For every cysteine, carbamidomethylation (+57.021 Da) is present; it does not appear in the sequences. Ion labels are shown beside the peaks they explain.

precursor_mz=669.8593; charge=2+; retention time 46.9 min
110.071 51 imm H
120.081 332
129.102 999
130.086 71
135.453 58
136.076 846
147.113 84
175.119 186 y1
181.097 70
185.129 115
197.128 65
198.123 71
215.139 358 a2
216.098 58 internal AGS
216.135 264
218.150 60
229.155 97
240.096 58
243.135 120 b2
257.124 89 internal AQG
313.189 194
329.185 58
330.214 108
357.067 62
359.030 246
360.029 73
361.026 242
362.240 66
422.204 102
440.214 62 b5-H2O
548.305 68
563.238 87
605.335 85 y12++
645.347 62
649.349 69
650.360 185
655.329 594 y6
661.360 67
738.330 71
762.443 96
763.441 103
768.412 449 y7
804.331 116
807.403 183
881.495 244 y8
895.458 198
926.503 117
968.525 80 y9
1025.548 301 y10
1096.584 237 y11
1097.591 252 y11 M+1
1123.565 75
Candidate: ELAGSLISAQGHR (confident)
Monoisotopic mass: 1337.7052 Da
Share of listed intensity explained: 35%
Cleavages seen: 8 of 12
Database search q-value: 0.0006
Source protein: 6,7-dimethyl-8-ribityllumazine synthase (LOC101259864, A0A3Q7HLY1)
Species: Solanum lycopersicum
Residues the ladder does not order: S8-H12

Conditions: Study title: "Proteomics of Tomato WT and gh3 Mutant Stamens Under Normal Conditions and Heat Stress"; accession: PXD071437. Biological source: Solanum lycopersicum. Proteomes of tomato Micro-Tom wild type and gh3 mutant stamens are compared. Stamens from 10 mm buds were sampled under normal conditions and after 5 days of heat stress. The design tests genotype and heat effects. Experimental condition: strain: Micro-Tom; material: stamens from 10 mm floral buds. Peptides were generated by digestion with trypsin. The peptides were measured on Q Exactive.